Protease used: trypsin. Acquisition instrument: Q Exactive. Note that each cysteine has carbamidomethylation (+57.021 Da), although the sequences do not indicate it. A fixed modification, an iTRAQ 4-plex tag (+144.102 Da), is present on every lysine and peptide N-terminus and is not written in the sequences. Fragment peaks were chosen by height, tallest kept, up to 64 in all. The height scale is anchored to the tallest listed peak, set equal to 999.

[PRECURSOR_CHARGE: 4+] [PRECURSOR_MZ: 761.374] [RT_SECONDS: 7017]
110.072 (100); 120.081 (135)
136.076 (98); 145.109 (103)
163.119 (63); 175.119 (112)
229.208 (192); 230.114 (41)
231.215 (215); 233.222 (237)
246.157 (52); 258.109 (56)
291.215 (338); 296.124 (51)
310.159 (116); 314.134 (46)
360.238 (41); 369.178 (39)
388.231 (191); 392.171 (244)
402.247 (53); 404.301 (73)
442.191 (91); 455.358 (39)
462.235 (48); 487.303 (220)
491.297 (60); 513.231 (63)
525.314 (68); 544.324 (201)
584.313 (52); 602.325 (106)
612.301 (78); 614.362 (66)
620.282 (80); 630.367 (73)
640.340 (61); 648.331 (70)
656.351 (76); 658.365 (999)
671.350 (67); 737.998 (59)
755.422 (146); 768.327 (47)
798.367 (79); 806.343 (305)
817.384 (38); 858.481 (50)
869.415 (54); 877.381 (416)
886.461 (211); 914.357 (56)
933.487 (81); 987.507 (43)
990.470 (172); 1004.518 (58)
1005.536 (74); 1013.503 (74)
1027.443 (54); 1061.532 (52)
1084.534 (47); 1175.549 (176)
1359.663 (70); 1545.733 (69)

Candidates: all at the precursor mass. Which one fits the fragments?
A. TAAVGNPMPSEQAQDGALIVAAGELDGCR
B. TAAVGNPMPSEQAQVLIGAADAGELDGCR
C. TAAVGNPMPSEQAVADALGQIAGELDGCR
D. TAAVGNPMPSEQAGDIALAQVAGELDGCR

Best fit: C

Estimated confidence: high
Fragment ions: tag ion = 145.109 | y(1)+ = 175.119 | internal-EQ-CO = 230.114 | b(1)+ = 246.157 | internal-EQ = 258.109 | internal-PSE-H2O = 296.124 | internal-PSE = 314.134 | a(3)+ = 360.238 | b(3)+ = 388.231 | y(3)+ = 392.171 | internal-PSEQ = 442.191 | b(4)+ = 487.303 | internal-PSEQA = 513.231 | b(5)+ = 544.324 | internal-PSEQAV = 612.301 | y(5)+ = 620.282 | a(6)+ = 630.367 | b(6)+ = 658.365 | b(7)+ = 755.422 | y(7)+ = 806.343 | y(8)+ = 877.381 | b(8)+ = 886.461 | y(9)+ = 990.470 | y(11)+ = 1175.549 | y(13)+ = 1359.663 | y(15)+ = 1545.733